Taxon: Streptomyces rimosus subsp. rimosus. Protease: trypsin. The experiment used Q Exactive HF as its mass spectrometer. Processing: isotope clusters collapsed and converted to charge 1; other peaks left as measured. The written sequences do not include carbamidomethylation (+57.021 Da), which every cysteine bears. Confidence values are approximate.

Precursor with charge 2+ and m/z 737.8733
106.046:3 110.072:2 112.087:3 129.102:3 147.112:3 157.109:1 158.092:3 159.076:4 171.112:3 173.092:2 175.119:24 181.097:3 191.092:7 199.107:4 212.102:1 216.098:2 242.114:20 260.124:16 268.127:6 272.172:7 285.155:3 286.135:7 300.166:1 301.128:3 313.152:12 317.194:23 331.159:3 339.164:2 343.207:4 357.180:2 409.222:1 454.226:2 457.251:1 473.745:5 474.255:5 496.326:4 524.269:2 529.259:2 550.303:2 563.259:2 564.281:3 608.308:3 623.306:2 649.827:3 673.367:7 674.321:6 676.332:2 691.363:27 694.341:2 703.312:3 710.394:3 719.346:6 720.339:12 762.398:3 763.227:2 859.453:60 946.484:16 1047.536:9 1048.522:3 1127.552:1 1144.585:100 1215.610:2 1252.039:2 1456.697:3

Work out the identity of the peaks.
110.072 = Imm-H, 112.087 = Imm-R-NH3, 157.109 = y1-H2O, 158.092 = y1-NH3, 159.076 = b2, 171.112 = int PT-CO, 173.092 = int TA, 175.119 = y1, 181.097 = int PT-H2O, 199.107 = int PT, 242.114 = b3-H2O, 260.124 = b3, 272.172 = y2, 313.152 = b4-H2O, 331.159 = b4, 343.207 = y3, 454.226 = int PTSPA, 457.251 = y4, 473.745 = y9^2, 524.269 = y10^2, 529.259 = b6, 564.281 = y11-NH3^2, 608.308 = y12^2, 649.827 = y13-H2O^2, 691.363 = y6, 762.398 = y7, 859.453 = y8, 946.484 = y9, 1047.536 = y10, 1127.552 = y11-NH3, 1144.585 = y11, 1215.610 = y12

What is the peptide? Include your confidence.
{"TGTAPTSPAPHNAPR": "99%"}